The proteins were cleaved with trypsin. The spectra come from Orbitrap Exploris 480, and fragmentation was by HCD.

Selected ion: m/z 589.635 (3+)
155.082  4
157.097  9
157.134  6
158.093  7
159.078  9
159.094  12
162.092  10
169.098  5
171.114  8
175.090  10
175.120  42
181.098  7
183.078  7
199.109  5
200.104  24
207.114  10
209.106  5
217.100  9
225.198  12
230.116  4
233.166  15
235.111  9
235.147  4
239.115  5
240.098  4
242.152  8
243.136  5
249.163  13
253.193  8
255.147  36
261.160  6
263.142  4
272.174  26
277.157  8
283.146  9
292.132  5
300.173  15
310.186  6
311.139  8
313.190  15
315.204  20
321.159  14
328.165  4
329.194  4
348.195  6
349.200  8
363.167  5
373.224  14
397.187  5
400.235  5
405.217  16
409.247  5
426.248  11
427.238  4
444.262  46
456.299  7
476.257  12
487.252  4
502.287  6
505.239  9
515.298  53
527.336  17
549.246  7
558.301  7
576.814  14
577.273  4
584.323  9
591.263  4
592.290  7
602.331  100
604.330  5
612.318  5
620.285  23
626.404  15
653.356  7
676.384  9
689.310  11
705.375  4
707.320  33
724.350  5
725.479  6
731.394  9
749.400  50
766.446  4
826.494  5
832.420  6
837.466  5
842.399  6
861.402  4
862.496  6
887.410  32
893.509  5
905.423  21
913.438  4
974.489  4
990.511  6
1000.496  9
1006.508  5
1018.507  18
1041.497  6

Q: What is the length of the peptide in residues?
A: Residue count: 16.

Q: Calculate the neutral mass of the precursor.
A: It is 1765.883 Da, since (m/z − 1.00728) × 3 gives that value.

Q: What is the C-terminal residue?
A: Arginine [R].

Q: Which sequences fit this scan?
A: YFTHASPTLFSAATPR
Reliability: confident, 99%

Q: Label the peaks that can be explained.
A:
ion	m/z
y1	175.120
y2	272.174
y3	373.224
y4	444.262
y5	515.298
y6	602.331
y7	749.400
b2	311.139
b4	549.246
b5	620.285
b6	707.320
b8	905.423
b9	1018.507
y1-NH3	158.093
y2-NH3	255.147
y4-H2O	426.248
y4-NH3	427.238
y6-H2O	584.323
y7-H2O	731.394
b6-H2O	689.310
b8-H2O	887.410
b9-H2O	1000.496
a2	283.146
a5	592.290
a9	990.511
AS internal	159.078
PT-CO internal	171.114
PT-H2O internal	181.098
PT internal	199.109
FS-CO internal	207.114
HA internal	209.106
FS-H2O internal	217.100
SAA internal	230.116
LF-CO internal	233.166
FS internal	235.111
TH internal	239.115
LF internal	261.160
LFS internal	348.195
THAS internal	397.187

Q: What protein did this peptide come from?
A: Ribonucleoside-diphosphate reductase (101741714, A0A8R2ALM6), residues 204 to 219.

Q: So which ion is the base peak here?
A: m/z 602.331: y6, the last 6 residues (SAATPR), charge 1+.

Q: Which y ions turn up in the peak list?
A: y1, y2, y3, y4, y5, y6 and y7.

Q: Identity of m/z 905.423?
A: m/z 905.423 is labelled b8, which refers to the first 8 residues (YFTHASPT), charge 1+.